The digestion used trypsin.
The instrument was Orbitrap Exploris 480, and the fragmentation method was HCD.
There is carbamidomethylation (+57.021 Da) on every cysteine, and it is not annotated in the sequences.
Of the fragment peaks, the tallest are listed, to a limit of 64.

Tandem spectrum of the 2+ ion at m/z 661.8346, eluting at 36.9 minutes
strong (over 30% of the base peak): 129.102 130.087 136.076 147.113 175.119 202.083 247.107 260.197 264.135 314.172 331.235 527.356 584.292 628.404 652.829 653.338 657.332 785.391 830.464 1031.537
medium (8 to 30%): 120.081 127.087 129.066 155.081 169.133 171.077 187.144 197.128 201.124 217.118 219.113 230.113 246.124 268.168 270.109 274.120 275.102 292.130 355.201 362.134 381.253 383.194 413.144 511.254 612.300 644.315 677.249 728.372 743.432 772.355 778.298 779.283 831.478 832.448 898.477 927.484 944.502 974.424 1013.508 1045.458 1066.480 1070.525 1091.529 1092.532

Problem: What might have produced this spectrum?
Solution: QYSNSDTPVALK (confidence 0.99)

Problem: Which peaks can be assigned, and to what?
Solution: 147.113 is y1, 260.197 is y2, 331.235 is y3, 527.356 is y5, 628.404 is y6, 743.432 is y7, 830.464 is y8, 944.502 is y9, 1031.537 is y10, 292.130 is b2, 129.102 is y1-H2O, 130.087 is y1-NH3, 927.484 is y9-NH3, 274.120 is b2-H2O, 275.102 is b2-NH3, 362.134 is b3-NH3, 677.249 is b6-H2O, 778.298 is b7-H2O, 779.283 is b7-NH3, 974.424 is b9-H2O, 1045.458 is b10-H2O, 264.135 is a2, 652.829 is p-H2O²⁺, 169.133 is internal PV-CO, 197.128 is internal PV, 202.083 is internal SN, 268.168 is internal PVA, 381.253 is internal PVAL, 136.076 is imm(Y)

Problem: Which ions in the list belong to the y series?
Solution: y1, y2, y3, y5, y6, y7, y8, y9 and y10.